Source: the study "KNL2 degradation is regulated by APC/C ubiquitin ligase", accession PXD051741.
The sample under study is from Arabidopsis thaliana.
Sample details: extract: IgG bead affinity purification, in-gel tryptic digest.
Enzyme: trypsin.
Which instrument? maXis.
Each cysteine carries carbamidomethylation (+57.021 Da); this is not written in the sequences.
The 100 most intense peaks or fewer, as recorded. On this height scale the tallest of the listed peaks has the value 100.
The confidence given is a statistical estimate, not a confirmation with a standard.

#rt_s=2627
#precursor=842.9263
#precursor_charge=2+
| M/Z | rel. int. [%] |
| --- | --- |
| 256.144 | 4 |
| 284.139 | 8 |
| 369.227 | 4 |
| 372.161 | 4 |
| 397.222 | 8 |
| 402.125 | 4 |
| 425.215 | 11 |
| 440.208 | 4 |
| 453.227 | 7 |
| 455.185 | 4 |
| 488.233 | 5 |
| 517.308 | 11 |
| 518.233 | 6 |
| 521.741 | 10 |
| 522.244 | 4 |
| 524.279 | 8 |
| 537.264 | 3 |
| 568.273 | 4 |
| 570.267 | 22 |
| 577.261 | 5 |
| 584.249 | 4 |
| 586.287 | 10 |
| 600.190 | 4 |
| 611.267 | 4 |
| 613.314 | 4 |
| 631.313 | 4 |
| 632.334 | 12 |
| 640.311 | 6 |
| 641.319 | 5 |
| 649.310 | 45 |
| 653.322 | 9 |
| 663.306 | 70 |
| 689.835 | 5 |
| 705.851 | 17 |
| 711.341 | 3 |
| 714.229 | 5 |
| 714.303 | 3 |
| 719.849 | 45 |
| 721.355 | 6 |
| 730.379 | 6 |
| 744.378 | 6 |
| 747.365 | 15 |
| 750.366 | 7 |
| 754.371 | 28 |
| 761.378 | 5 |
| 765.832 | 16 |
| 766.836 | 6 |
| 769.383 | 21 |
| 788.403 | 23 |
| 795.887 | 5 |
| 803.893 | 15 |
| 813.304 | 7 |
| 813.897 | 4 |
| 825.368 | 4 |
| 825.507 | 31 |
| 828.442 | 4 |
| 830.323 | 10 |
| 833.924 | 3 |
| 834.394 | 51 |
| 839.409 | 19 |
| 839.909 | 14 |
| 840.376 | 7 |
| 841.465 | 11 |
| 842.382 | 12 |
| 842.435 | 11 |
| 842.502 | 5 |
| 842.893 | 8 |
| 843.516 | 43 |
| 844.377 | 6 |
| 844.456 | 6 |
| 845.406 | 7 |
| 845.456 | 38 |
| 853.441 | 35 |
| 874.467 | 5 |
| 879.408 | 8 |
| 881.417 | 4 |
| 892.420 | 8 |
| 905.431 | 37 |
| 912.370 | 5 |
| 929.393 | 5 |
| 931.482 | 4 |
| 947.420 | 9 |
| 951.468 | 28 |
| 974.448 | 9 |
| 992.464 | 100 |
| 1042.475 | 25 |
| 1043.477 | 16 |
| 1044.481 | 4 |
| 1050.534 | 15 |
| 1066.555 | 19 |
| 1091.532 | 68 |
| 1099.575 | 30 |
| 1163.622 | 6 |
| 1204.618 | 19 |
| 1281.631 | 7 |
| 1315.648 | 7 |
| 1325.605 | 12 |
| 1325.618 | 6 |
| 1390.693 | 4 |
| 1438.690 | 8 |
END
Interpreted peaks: 577.261 y5, 761.378 y7, 874.467 y8, 931.482 y9, 1099.575 y11, 1315.648 y13, 586.287 b6, 754.371 b8, 568.273 b6-H2O, 833.924 prec-H2O(2+)
Possible sequences:
1. GAQLSEPAGLAITEN[+0.9840]GR: 35%